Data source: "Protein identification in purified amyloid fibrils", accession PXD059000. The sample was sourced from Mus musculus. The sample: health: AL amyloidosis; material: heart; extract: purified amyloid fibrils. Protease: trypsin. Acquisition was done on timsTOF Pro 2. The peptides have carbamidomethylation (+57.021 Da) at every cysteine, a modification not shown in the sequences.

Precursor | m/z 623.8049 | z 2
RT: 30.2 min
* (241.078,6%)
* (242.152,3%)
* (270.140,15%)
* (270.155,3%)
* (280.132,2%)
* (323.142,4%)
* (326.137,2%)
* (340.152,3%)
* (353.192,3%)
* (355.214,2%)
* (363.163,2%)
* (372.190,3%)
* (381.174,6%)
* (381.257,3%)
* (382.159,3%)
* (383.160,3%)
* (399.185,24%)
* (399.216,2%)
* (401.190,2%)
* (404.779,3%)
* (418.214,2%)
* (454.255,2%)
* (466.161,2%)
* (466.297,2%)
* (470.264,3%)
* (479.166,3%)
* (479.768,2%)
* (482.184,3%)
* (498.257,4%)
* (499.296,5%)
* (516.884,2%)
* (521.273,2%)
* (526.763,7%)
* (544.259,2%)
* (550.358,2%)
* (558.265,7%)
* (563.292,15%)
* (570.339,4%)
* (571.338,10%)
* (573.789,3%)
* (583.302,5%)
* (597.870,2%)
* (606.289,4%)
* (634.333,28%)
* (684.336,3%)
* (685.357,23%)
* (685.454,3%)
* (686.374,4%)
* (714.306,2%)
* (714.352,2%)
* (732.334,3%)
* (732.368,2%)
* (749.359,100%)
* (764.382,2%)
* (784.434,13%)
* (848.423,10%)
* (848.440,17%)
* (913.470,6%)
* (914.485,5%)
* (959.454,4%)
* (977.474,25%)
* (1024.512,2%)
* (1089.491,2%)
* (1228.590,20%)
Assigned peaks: y4+ at 563.292; y5+ at 634.333; y6+ at 749.359; y7+ at 848.423; y8+ at 977.474; b2+ at 270.140; b3+ at 399.185; b4+ at 498.257; y3-NH3+ at 418.214; y4-CH4SO+ at 499.296; y6-CH4SO+ at 685.357; y6-NH3+ at 732.334; y8-CH4SO+ at 913.470; y8-H2O+ at 959.454; y9-H2O++ at 544.259; b3-H2O+ at 381.174; b3-NH3+ at 382.159; a2+ at 242.152
Best hit: [Formyl]-IQEVDAQM[Oxidation]LR
Conf.: likely
Also possible: none